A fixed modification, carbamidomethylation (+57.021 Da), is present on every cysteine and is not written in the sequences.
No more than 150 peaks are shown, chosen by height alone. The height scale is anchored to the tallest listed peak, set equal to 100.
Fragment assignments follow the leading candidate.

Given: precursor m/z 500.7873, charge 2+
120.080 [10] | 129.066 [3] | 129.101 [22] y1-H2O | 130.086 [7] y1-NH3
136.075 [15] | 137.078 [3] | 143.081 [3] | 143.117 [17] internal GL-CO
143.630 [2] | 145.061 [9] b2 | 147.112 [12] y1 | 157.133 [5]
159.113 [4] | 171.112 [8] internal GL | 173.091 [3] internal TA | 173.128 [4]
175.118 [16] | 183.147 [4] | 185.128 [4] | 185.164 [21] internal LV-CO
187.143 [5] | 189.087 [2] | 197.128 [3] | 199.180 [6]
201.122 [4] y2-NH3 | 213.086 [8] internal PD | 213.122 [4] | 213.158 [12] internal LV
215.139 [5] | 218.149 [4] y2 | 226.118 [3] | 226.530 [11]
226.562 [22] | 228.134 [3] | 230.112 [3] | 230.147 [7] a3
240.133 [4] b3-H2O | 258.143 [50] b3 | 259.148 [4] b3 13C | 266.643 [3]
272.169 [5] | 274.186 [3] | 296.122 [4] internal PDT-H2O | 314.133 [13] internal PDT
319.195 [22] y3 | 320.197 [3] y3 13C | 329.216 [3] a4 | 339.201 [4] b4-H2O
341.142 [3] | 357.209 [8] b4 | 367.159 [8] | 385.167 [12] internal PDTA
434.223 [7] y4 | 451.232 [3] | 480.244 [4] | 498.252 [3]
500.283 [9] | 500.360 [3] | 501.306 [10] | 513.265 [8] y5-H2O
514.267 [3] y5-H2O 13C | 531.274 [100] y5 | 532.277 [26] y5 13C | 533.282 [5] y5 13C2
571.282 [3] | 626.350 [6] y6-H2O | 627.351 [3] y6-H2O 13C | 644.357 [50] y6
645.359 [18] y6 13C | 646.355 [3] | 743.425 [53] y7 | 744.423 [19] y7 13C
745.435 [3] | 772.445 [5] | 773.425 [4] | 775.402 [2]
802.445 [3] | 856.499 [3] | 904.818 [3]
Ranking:
#1 SGLVIPDTAK | 0.70
#2 SGIVIPDTAK | 0.25

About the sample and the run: The sample: material: tomb wall material. The enzyme used for digestion was trypsin. Spectra were acquired by HCD fragmentation; the instrument was Orbitrap Exploris 480.